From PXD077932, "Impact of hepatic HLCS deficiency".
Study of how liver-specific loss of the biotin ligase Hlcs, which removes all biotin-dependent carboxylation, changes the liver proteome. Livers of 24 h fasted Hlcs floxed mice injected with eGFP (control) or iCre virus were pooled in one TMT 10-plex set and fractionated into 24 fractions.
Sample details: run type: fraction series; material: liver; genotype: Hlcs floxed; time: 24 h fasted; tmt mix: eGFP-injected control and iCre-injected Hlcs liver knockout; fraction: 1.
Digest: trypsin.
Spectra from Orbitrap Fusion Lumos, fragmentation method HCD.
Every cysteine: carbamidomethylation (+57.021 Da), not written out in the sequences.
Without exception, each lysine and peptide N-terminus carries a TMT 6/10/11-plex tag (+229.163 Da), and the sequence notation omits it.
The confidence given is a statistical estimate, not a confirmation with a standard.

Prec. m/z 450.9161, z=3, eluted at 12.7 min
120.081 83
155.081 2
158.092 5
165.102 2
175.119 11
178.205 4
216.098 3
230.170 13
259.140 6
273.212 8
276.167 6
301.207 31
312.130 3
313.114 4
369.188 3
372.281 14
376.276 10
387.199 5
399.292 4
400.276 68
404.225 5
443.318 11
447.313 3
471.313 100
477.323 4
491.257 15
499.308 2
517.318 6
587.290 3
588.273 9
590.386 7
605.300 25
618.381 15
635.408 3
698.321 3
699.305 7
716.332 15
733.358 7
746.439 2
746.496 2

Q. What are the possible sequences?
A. AVAFQNSQTR
Conf.: 99%

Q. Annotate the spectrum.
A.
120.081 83 F immonium
155.081 2 n/a
158.092 5 y1-NH3
165.102 2 n/a
175.119 11 y1
178.205 4 n/a
216.098 3 internal SQ
230.170 13 whole tag
259.140 6 y2-NH3
273.212 8 a1
276.167 6 y2
301.207 31 b1
312.130 3 n/a
313.114 4 n/a
369.188 3 n/a
372.281 14 a2
376.276 10 n/a
387.199 5 y3-NH3
399.292 4 n/a
400.276 68 b2
404.225 5 y3
443.318 11 a3
447.313 3 n/a
471.313 100 b3
477.323 4 n/a
491.257 15 y4
499.308 2 n/a
517.318 6 n/a
587.290 3 y5-H2O
588.273 9 y5-NH3
590.386 7 a4
605.300 25 y5
618.381 15 b4
635.408 3 n/a
698.321 3 n/a
699.305 7 n/a
716.332 15 y6-NH3
733.358 7 y6
746.439 2 b5
746.496 2 n/a

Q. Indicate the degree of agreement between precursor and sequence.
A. The m/z should be 450.9158 in theory, so the error is +0.8 ppm.

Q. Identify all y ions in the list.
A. y1, y2, y3, y4, y5 and y6.